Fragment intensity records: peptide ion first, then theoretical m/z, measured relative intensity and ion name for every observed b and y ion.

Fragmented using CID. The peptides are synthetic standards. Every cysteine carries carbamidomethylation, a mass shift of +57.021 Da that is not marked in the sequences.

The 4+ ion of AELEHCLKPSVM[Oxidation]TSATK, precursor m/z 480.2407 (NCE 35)
201.09 30% = b2,
314.17 2% = b3,
319.20 9% = y3,
327.66 2% = y6^2+,
406.23 7% = y4,
446.90 2% = y12^3+,
469.24 5% = y9^2+,
492.58 7% = y13^3+,
504.91 5% = b13^3+,
507.28 21% = y5,
535.60 5% = y14^3+,
573.29 100% = y15^3+,
583.29 5% = b10^2+,
616.31 26% = y16^3+,
632.82 28% = b11^2+,
654.31 5% = y6,
706.34 5% = b12^2+

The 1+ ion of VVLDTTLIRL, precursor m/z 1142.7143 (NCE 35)
401.29 2% = y3,
514.37 2% = y4,
528.30 1% = b5,
615.42 3% = y5,
629.35 2% = b6,
716.47 100% = y6,
742.43 4% = b7,
831.49 5% = y7,
855.52 2% = b8,
944.58 1% = y8,
1011.62 21% = b9

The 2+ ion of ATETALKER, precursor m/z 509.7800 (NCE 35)
173.09 8% = b2,
175.12 15% = y1,
302.13 8% = b3,
304.16 31% = y2,
308.69 5% = y5^2+,
358.20 3% = b7^2+,
359.22 54% = y6^2+,
403.18 15% = b4,
422.72 5% = b8^2+,
423.74 82% = y7^2+,
432.26 74% = y3,
474.22 100% = b5,
545.34 59% = y4,
587.30 21% = b6,
616.38 69% = y5,
715.40 5% = b7,
717.43 77% = y6,
844.44 18% = b8,
846.47 44% = y7

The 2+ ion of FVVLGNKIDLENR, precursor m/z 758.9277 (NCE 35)
247.14 22% = b2,
289.16 22% = y2,
346.21 22% = b3,
531.29 100% = y4,
586.33 56% = y10^2+,
635.86 100% = y11^2+,
646.32 56% = y5,
685.39 11% = y12^2+,
871.54 22% = b8,
887.49 22% = y7,
986.57 44% = b9,
1001.54 22% = y8,
1058.56 100% = y9,
1171.64 33% = y10,
1228.69 22% = b11,
1270.71 22% = y11

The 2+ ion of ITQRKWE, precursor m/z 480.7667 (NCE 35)
148.06 3% = y1,
215.14 10% = b2,
334.14 37% = y2,
373.70 33% = y5^2+,
407.24 100% = b6^2+,
424.22 60% = y6^2+,
462.23 47% = y3,
618.34 20% = y4,
627.39 47% = b5,
746.39 17% = y5,
813.47 7% = b6

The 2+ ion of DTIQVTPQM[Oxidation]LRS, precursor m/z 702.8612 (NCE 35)
330.17 2% = b3,
424.72 2% = y7^2+,
458.22 9% = b4,
522.27 6% = y4,
538.28 8% = y9^2+,
557.29 34% = b5,
594.82 8% = y10^2+,
645.35 1% = y11^2+,
658.34 2% = b6,
848.43 100% = y7,
947.50 21% = y8,
1075.56 5% = y9

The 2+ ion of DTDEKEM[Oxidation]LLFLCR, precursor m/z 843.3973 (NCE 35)
332.11 3% = b3,
335.15 15% = y2,
433.17 2% = b7^2+,
448.23 31% = y3,
461.15 11% = b4,
484.76 1% = y7^2+,
549.28 1% = y8^2+,
589.25 4% = b5,
595.30 91% = y4,
613.33 33% = y9^2+,
677.85 63% = y10^2+,
708.39 46% = y5,
718.29 19% = b6,
735.36 20% = y11^2+,
756.34 2% = b12^2+,
785.88 100% = y12^2+,
821.47 33% = y6,
865.32 6% = b7,
968.51 31% = y7,
978.41 9% = b8,
1091.49 23% = b9,
1097.55 52% = y8,
1225.64 9% = y9,
1238.56 13% = b10,
1351.65 8% = b11,
1354.69 1% = y10,
1511.68 4% = b12

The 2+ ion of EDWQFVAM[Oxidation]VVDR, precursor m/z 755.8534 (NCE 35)
290.15 15% = y2,
389.21 13% = y3,
431.16 4% = b3,
488.28 18% = y4,
540.78 11% = y9^2+,
559.21 7% = b4,
633.82 20% = y10^2+,
635.32 25% = y5,
706.28 100% = b5,
805.35 62% = b6,
876.39 9% = b7,
952.49 51% = y8,
1023.42 9% = b8,
1080.55 11% = y9,
1122.49 9% = b9,
1221.56 18% = b10,
1336.59 5% = b11

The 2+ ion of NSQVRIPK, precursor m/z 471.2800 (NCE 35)
147.11 7% = y1,
202.08 5% = b2,
244.17 54% = y2,
257.18 2% = y4^2+,
293.16 2% = b5^2+,
330.14 21% = b3,
349.70 5% = b6^2+,
357.25 11% = y3,
370.74 20% = y6^2+,
398.23 20% = b7^2+,
414.26 63% = y7^2+,
429.21 13% = b4,
513.35 33% = y4,
585.31 62% = b5,
612.42 50% = y5,
698.39 100% = b6,
740.48 19% = y6,
795.45 9% = b7,
827.51 7% = y7

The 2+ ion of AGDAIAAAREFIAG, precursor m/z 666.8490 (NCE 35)
260.16 2% = y3,
315.13 2% = b4,
399.22 2% = b9^2+,
407.23 1% = y4,
428.21 4% = b5,
499.25 3% = b6,
536.27 2% = y5,
537.27 32% = b11^2+,
570.29 4% = b7,
593.81 100% = b12^2+,
629.33 70% = b13^2+,
641.33 3% = b8,
692.37 4% = y6,
763.41 5% = y7,
797.43 4% = b9,
834.45 5% = y8,
905.48 8% = y9,
926.47 6% = b10,
1073.54 25% = b11,
1186.62 6% = b12